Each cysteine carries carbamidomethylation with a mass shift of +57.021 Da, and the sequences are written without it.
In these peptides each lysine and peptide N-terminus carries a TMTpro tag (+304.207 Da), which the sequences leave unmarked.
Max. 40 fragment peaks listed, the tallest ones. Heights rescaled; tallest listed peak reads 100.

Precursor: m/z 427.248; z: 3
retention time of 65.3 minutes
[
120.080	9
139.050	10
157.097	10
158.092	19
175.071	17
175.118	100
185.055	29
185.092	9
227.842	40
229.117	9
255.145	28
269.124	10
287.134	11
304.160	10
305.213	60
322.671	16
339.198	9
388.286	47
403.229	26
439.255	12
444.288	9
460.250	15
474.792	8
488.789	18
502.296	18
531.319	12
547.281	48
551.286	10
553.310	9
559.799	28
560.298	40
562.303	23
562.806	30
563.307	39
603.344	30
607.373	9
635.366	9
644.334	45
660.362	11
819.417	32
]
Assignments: {"158.092": "y1-NH3", "175.118": "y1", "287.134": "y2-NH3", "304.160": "y2", "305.213": "intact tag", "339.198": "b3++", "403.229": "y3", "439.255": "b5++", "488.789": "b6++", "502.296": "y4", "531.319": "b2-NH3", "553.310": "b7++", "603.344": "y5", "660.362": "b3-NH3", "819.417": "y7"}
Candidates: {"RSETVVER": 0.99}
PTMs: only the fixed ones | Calculated monoisotopic mass: 1278.7217 Da | Source protein: Plexin-B2 (PLXNB2, O15031) | Residues: 1392-1399 | Species: Homo sapiens | Neutral mass: 1278.722 Da | Order not shown by the fragments: S2-E3

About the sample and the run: Species of origin: Homo sapiens. Proteolytic enzyme: trypsin. Fragmentation mode: HCD.